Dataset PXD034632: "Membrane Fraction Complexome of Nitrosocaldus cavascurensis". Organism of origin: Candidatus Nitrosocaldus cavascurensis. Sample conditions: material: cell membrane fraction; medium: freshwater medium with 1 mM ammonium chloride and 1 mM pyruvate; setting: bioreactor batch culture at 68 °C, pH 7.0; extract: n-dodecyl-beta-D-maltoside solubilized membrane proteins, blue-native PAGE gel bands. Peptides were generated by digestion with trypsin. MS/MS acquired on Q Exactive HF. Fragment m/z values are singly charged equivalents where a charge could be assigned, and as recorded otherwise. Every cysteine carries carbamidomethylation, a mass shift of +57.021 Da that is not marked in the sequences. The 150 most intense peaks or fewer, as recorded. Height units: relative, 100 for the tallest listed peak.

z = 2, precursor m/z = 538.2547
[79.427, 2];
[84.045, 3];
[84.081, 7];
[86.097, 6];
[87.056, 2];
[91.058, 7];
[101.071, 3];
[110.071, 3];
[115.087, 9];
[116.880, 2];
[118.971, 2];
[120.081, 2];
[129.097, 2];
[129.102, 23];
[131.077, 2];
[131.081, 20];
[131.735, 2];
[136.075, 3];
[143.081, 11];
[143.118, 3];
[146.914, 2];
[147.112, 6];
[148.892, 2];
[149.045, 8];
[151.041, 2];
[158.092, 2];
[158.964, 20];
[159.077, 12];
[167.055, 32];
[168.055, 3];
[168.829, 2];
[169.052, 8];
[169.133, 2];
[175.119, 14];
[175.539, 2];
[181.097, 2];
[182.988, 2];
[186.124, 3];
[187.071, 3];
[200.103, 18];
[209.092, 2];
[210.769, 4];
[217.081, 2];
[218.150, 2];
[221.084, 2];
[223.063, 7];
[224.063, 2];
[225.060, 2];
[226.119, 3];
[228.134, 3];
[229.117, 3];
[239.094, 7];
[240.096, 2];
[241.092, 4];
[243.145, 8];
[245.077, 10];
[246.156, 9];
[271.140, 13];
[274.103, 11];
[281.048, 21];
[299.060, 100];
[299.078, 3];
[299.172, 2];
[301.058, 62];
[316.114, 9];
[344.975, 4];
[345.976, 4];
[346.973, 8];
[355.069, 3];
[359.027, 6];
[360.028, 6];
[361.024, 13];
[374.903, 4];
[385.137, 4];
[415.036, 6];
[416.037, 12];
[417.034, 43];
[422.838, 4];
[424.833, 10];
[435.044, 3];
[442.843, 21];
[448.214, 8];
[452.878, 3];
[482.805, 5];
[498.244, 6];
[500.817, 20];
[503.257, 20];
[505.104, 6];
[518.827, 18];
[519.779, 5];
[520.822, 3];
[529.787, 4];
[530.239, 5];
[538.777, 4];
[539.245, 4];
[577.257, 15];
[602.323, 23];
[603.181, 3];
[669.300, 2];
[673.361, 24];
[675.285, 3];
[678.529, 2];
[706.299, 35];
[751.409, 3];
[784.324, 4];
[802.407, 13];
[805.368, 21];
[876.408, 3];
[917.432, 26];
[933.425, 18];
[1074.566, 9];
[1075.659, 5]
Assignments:
917.43	y8
673.36	y6
602.32	y5
503.26	y4
131.08	a2
175.12	y1
802.41	y7
159.08	b2
274.10	b3
246.16	y2
385.14	b4-H2O
84.05	imm. E-H2O
101.07	imm. Q
158.09	y1-NH3
Possible identities:
1) SADEAVQEAR (confidence 0.99)
Modifications: none
Calculated mass: 1074.4942 Da
Error: +0.6 ppm
Intensity explained: 18%
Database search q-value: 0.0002
Protein: 3-hydroxypropionyl-CoA synthetase (NCAV_1114, A0A2K5ARL3)
Position in protein: 44-53
Residues the ladder does not order: S1-A2, Q7-E8